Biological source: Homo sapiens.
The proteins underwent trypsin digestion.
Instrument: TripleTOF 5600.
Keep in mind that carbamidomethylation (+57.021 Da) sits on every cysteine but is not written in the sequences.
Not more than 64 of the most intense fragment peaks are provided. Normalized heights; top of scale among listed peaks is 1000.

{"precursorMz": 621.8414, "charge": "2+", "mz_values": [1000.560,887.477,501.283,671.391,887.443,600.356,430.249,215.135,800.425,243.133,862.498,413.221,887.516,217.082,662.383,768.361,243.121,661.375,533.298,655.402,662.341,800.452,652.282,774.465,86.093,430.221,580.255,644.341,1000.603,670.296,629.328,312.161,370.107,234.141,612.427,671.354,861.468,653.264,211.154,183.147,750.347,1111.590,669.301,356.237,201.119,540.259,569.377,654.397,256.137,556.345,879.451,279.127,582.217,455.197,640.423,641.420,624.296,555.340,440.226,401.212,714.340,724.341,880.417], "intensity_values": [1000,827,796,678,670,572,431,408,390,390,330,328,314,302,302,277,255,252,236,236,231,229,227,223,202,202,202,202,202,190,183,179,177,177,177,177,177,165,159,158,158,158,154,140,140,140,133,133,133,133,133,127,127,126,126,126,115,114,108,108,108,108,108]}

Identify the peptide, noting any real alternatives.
{"LEISEAVAPGTR": 0.99}

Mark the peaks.
243.133 b2, 413.221 y4-NH3, 430.249 y4, 501.283 y5, 600.356 y6, 671.391 y7, 800.425 y8, 887.443 y9, 1000.560 y10, 1111.590 y11-H2O

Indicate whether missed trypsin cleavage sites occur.
Zero.